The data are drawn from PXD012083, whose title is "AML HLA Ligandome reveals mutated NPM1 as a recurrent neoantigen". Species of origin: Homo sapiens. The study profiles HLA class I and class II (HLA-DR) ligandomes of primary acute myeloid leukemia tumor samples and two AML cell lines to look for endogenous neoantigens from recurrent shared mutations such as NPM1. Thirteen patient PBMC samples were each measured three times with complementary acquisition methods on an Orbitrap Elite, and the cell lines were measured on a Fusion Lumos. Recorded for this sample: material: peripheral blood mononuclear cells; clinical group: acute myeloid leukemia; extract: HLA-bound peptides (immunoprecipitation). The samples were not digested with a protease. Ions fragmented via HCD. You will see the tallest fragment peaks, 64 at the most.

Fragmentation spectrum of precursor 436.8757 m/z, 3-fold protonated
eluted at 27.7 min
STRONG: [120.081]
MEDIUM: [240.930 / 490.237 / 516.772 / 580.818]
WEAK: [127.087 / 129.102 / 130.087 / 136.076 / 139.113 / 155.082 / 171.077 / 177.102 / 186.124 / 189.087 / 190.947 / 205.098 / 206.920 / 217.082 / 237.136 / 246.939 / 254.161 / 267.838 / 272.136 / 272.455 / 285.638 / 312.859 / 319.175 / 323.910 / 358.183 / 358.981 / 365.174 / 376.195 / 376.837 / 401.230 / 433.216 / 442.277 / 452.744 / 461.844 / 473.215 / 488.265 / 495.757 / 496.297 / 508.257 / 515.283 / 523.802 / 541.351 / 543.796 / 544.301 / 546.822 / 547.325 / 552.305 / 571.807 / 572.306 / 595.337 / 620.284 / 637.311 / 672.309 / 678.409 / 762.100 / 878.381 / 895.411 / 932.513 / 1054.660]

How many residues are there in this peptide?
The peptide has 13 residues.

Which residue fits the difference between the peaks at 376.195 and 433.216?
The peaks are 57.021 apart, matching glycine (G) with residue mass 57.021.

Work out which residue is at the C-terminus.
Asparagine (N).

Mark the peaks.
376.195 [y3], 433.216 [y4], 490.237 [y5], 637.311 [y6], 895.411 [y9], 155.082 [b2], 672.309 [b7], 272.136 [y2-NH3], 358.183 [y3-H2O], 473.215 [y5-NH3], 620.284 [y6-NH3], 878.381 [y9-NH3], 127.087 [a2], 177.102 [FG-CO internal], 205.098 [FG internal], 120.081 [F immonium]

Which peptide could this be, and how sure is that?
GPMKSGNFGGSRN
Estimated probability: 0.99

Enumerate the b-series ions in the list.
b2 and b7.

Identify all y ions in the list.
y3, y4, y5, y6 and y9.